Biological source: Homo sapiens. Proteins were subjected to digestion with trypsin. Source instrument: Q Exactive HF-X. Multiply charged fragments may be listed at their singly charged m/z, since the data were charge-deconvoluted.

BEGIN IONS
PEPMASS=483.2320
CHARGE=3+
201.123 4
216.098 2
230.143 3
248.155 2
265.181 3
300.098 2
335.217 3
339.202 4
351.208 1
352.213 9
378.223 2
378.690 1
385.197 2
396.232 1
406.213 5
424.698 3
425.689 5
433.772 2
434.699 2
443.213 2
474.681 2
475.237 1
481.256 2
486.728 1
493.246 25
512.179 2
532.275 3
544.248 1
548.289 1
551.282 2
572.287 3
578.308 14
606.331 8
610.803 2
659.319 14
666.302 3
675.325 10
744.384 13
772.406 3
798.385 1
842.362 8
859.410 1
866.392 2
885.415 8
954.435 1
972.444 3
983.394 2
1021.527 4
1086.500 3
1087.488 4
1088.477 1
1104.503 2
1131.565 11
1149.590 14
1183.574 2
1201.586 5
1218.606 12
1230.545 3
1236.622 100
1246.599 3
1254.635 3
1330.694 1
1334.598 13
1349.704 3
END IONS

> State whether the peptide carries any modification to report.
Yes, the peptide has a heavy SILAC label on R4, phosphorylation on S7 and a SILAC label on K12.

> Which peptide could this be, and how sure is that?
ISQR[Label:13C(6)]DPS[Phospho]PESNK[Label:2H(4)] (almost certain, 99%)

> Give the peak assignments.
b2 = 201.123, internal-SQ = 216.098, y2-NH3 = 248.155, y2 = 265.181, y3 = 352.213, internal-QR[Label:13C(6)]D = 406.213, y4 = 481.256, internal-SQR[Label:13C(6)]D = 493.246, y5 = 578.308, b5 = 606.331, y7-H3PO4 = 744.384, b7-H3PO4 = 772.406, y7 = 842.362, y8-H3PO4 = 859.410, y9-H3PO4 = 1021.527, y10-H3PO4 = 1149.590, y10-NH3 = 1230.545, y11-H3PO4 = 1236.622, y11 = 1334.598

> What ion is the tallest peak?
m/z 1236.622: y11-H3PO4, the last 11 residues (SQRDPSPESNK), charge 1+ after loss of phosphoric acid.